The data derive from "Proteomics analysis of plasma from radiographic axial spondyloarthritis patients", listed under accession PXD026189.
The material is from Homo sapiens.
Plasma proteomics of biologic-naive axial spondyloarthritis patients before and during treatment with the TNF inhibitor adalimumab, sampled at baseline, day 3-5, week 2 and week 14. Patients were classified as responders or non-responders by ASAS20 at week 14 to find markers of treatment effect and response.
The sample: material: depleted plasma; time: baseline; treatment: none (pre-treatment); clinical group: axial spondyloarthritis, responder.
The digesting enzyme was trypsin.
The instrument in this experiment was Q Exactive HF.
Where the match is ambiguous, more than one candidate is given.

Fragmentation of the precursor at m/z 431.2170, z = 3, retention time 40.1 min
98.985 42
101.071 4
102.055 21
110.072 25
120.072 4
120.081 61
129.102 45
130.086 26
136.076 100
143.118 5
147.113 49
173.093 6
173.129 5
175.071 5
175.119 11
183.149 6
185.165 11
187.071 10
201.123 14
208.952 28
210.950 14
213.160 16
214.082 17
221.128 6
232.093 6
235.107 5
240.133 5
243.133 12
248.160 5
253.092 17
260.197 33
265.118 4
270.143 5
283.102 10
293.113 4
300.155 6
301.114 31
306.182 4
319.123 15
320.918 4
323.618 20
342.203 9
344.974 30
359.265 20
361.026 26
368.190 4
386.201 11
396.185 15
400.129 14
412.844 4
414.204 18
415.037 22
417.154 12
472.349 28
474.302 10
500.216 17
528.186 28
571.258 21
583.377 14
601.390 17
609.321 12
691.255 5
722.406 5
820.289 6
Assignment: N[Deamidated]HM[Oxidation]QYEIVIK
Certainty: 98%
Mods: deamidation on N1 and oxidation on M3
Theoretical neutral mass: 1290.6278 Da
Precursor mass error: +1.0 ppm
Matched intensity: 43%
Cleavages seen: 8 of 9
From protein: Inter-alpha-trypsin inhibitor heavy chain H1 (ITIH1, P19827)
Species: Homo sapiens
Order taken from the database: N1-H2
Peak labels: 101.07: immonium Q | 102.06: immonium E | 110.07: immonium H | 129.10: y1-H2O | 130.09: y1-NH3 | 136.08: immonium Y | 147.11: y1 | 253.09: b2 | 260.20: y2 | 342.20: int. EIV | 359.27: y3 | 400.13: b3 | 472.35: y4 | 528.19: b4 | 583.38: y5-H2O | 601.39: y5 | 691.26: b5 | 820.29: b6